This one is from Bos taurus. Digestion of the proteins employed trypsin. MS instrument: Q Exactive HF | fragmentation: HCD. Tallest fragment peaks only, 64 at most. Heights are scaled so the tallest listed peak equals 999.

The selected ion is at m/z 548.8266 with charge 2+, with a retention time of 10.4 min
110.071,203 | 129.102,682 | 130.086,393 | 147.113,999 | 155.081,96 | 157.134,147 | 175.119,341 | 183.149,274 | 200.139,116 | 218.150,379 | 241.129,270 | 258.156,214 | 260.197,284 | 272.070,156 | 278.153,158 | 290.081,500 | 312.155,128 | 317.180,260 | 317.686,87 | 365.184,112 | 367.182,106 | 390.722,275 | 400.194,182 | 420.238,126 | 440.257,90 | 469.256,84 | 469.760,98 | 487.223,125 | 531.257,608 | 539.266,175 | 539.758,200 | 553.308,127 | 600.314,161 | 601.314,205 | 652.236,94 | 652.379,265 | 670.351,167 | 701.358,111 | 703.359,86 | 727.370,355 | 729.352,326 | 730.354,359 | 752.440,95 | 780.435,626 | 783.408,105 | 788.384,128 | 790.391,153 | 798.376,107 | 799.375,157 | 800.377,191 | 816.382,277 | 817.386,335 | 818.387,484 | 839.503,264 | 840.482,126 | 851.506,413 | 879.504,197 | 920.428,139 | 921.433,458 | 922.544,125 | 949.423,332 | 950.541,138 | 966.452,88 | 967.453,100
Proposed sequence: TRPPTVQVAK [confident]
Elemental formula: C48H85N15O14
Monoisotopic mass: 1095.6400 Da
Error: -1.3 ppm
Bond coverage: 6 of 9
Order taken from the database: T1-R2, P3-T5
Fragment ions: y1 147.11; y1-H2O 129.10; b7 780.44; a8 851.51; y1-NH3 130.09; y2 218.15; b7^2+ 390.72; b2-NH3 241.13; b6 652.38; y8 839.50; b2 258.16; b8 879.50; b9 950.54; b5 553.31; a9 922.54; y2-H2O 200.14; a7 752.44; b8^2+ 440.26; b6-H2O^2+ 317.69